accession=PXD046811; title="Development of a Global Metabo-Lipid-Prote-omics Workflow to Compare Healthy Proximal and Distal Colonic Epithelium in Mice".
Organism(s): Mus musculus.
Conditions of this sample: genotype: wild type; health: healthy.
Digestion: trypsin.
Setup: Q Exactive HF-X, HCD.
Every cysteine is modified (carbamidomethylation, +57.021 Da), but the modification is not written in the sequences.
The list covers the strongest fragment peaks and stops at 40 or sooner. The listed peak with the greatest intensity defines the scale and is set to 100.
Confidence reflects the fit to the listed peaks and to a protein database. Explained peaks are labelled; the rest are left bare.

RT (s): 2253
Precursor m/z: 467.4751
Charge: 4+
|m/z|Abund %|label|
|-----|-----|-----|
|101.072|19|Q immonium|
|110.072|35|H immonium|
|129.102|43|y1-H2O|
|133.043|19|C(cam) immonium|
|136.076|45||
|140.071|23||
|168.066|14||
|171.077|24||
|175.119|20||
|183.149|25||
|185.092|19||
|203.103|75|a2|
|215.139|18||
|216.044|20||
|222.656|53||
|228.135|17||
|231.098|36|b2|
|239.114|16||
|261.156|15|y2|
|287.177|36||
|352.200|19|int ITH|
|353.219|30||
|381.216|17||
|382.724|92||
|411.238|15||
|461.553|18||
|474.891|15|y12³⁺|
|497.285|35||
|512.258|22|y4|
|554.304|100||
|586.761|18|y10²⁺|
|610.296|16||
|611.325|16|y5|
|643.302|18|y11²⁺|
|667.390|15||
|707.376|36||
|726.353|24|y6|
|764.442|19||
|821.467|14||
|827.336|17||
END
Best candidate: TEITHLGTCQDVNHNK
Conf.: 0.99
Alternatives: -
PTMs: only the fixed ones
Monoisotopic mass: 1865.8690 Da
Precursor error: +1.2 ppm
Intensity explained: 33%
Cleavages seen: 8 of 15
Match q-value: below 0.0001
Protein match: Desmoplakin (Dsp, E9Q557)
Position in protein: 650-665
Taxon: Mus musculus
Order not fixed by the main ion series: T1-E2, I3-T4, G7-Q10, N13-H14, N15-K16